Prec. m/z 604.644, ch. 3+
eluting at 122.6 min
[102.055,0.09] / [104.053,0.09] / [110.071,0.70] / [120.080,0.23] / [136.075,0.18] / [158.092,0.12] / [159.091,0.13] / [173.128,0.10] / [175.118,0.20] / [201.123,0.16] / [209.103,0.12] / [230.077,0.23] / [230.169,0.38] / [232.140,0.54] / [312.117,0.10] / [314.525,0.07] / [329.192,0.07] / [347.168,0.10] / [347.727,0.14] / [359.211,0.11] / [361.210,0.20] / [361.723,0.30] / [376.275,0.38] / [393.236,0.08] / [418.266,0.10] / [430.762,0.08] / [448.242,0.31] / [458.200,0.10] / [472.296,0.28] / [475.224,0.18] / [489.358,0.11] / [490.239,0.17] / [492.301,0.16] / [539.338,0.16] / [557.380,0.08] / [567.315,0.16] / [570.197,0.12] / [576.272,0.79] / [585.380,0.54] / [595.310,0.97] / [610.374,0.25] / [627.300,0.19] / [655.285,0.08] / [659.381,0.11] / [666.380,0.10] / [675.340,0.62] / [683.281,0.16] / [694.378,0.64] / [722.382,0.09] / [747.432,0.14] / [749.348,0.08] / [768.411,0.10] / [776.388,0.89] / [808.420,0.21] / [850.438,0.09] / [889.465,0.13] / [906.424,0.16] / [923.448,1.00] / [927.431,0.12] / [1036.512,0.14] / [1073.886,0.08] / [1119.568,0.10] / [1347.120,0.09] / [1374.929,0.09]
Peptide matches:
- (+229.16)-MSFVNDLTVTQDGR [very high, 99%]
Formula: C74[13C]4H127N20[15N]O26S; Calculated mass: 1810.9086 Da; Backbone bonds with an ion: 13 of 13; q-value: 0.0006; Organism: Felis catus; Neutral mass: 1810.910 Da; Stretches of unproven order: none
Identified fragments:
y1	175.118
y2	232.140
y3	347.168
y4	475.224
y5	576.272
y6	675.340
y7	776.388
y8	889.465
b1	361.210
b2	448.242
b3	595.310
b4	694.378
b5	808.420
b6	923.448
y1-NH3	158.092
y4-NH3	458.200
b6-NH3	906.424
b8-H2O	1119.568
a3	567.315
a4	666.380
internal TV-CO	173.128
internal TV	201.123
internal ND	230.077
imm M	104.053
imm F	120.080
tag ion	230.169

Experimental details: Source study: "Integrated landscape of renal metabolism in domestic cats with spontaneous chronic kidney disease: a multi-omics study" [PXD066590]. The biological source of the sample is Felis catus. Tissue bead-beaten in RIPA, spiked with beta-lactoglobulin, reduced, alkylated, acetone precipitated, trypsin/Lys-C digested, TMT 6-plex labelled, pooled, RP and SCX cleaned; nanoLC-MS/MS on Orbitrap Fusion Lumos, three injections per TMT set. Sample details: material: kidney cortex. The protein sample was treated with trypsin for digestion. Mass spectrometer: Orbitrap Fusion Lumos.